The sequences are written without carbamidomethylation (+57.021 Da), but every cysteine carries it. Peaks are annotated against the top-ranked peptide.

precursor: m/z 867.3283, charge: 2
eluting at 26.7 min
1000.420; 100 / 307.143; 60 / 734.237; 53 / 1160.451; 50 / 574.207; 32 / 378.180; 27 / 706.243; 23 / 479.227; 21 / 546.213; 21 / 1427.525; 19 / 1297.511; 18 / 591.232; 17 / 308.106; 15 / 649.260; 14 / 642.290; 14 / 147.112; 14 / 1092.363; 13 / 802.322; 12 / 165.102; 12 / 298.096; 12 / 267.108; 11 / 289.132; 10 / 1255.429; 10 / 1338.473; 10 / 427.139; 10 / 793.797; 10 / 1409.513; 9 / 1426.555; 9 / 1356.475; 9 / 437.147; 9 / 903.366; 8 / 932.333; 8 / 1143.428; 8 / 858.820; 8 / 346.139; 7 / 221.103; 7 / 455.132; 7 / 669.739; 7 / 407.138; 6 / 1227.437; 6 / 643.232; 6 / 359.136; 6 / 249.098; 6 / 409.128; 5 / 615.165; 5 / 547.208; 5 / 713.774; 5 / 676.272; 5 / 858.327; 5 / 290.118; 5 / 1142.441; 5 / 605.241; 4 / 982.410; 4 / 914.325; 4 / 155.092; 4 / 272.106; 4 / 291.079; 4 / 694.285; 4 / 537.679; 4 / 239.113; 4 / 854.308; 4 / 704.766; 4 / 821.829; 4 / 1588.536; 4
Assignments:
y1 147.11
internal-EH-CO 239.11
internal-EH-H2O 249.10
internal-EH 267.11
y2-H2O 289.13
y2-NH3 290.12
internal-HC 298.10
y2 307.14
b2 308.11
internal-CPT 359.14
y3 378.18
internal-CEH-H2O 409.13
internal-CEH 427.14
b3 437.15
y4 479.23
b8-H2O²⁺ 537.68
a4 546.21
b4 574.21
y5 642.29
y10²⁺ 649.26
b10-H2O²⁺ 669.74
internal-PTCYTA 694.29
a5 706.24
y11²⁺ 713.77
b5 734.24
y12²⁺ 793.80
y6 802.32
p-H2O²⁺ 858.33
p-NH3²⁺ 858.82
y7 903.37
b7-H2O 914.33
b7 932.33
y8-H2O 982.41
y8 1000.42
b8 1092.36
y9-H2O 1142.44
y9-NH3 1143.43
y9 1160.45
a9 1227.44
b9 1255.43
y10 1297.51
b10-H2O 1338.47
b10 1356.48
b11-H2O 1409.51
y11 1426.56
b11 1427.53
Interpretation: FCEHCPTCYTACK [firm, 99%]
Modifications: only the fixed ones
Molecular formula: C71H104N20O23S4
Monoisotopic mass: 1732.6466 Da
Share of listed intensity explained: 87%
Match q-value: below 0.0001
Source protein: Integrin beta-8 (ITGB8, P26012)
Location: 623-635
Organism: Homo sapiens
Order not fixed by the main ion series: none

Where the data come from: The sample was taken from Homo sapiens. Sample conditions: material: retinal pigment epithelium, organelle-enriched fraction; clinical group: no AMD (Minnesota Grading System stage 1). Digest: trypsin. The experiment used Orbitrap Fusion Lumos as its mass spectrometer.